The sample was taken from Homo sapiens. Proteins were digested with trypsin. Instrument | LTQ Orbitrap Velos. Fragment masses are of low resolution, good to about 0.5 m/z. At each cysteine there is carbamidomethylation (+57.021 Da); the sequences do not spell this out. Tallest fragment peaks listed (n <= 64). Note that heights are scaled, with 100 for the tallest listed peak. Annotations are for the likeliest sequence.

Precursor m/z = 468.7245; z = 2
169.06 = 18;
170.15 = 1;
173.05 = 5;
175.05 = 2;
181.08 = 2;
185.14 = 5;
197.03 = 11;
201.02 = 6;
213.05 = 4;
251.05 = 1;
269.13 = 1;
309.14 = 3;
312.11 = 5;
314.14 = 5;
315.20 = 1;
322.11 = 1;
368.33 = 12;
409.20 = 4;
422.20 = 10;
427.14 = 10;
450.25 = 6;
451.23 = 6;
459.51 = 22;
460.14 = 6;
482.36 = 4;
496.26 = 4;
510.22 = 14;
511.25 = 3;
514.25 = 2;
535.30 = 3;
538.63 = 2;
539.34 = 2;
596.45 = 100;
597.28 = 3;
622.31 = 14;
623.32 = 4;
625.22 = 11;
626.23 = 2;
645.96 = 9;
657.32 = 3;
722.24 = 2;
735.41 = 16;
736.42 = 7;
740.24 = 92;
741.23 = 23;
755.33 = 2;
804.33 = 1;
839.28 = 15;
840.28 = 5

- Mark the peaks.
  169.06  a(2)
175.05  y(1)
197.03  b(2)
312.11  b(3)
322.11  y(2)
427.14  b(4)
459.51  p-H2O 2+
510.22  y(4)
511.25  y(4) iso1
625.22  y(5)
626.23  y(5) iso1
722.24  y(6)-H2O
740.24  y(6)
741.23  y(6) iso1
839.28  y(7)
840.28  y(7) iso1

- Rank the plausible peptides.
  PVDDTSFR
Match confidence: 99%

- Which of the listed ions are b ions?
  b2, b3 and b4.

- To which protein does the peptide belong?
  Fatty acid synthase (FASN, P49327), residues 1416 to 1423.

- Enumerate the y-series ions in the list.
  y1, y2, y4, y5, y6 and y7.